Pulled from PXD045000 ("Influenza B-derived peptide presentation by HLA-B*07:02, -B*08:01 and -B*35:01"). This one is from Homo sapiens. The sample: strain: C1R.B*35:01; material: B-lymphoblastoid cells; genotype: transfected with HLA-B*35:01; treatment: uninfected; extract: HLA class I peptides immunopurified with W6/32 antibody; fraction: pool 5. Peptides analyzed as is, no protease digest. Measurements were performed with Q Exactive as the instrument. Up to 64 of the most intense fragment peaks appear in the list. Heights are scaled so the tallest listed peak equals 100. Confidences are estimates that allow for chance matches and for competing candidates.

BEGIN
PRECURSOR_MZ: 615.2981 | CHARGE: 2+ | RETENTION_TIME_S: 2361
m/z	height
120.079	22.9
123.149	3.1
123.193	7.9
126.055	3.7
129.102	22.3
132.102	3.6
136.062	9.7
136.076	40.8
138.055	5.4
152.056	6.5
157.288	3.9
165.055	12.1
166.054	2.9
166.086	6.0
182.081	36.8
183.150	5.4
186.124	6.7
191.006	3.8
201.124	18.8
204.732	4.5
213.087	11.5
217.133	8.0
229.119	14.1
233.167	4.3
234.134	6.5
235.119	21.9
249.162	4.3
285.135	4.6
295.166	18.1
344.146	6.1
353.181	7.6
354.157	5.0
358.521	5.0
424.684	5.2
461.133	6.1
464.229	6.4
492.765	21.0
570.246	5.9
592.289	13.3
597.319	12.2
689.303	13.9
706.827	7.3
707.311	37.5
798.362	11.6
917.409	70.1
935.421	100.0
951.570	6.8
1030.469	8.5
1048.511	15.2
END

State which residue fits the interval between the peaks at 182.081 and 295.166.
It works out to 113.085, which fits leucine or isoleucine (L/I) (residue mass 113.084).

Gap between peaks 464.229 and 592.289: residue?
The residue mass of glutamine (Q) is 128.059, which matches the gap of 128.060.

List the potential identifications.
HPTQQDIDLY, 99%

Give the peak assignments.
136.076: Y immonium; 182.081: y1; 201.124: internal DI-CO; 229.119: internal DI; 235.119: b2; 295.166: y2; 344.146: internal DID; 354.157: b6(2+); 464.229: b4; 592.289: b5; 689.303: b6-H2O; 707.311: b6; 917.409: b8-H2O; 935.421: b8; 1048.511: b9

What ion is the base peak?
mz=935.421; ion=b8; description=the first 8 residues (HPTQQDID), charge 1+

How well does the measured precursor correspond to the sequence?
Against the calculated m/z of 615.2935, the error is +7.5 ppm.